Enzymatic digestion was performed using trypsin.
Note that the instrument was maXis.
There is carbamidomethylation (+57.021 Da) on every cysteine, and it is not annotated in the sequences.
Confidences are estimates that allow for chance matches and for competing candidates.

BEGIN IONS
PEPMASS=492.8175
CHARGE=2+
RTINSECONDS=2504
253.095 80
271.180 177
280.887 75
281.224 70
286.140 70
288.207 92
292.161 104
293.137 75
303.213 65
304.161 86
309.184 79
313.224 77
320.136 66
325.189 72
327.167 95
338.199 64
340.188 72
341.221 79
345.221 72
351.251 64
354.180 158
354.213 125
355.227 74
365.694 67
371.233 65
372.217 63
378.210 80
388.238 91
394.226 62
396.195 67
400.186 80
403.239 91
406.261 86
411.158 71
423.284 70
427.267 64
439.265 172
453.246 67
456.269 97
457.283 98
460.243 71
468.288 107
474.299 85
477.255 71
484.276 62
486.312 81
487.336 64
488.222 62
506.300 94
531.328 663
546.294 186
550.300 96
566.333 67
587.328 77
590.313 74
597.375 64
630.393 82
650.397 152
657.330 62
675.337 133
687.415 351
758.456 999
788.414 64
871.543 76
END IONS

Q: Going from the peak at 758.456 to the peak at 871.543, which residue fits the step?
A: The difference is 113.087, which corresponds to leucine or isoleucine (L/I), residue mass 113.084.

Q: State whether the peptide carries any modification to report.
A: Nope.

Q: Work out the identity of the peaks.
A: 288.207 = y2 +LR, 474.299 = y4 +SV, 531.328 = y5 +G, 630.393 = y6 +V, 687.415 = y7 +G, 758.456 = y8 +A, 871.543 = y9 +L, 271.180 = y2-17, 457.283 = y4-17, 427.267 = y9-18^2, 341.221 = int LAGV

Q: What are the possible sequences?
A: LLAGVGSVLR (almost certain, 99%)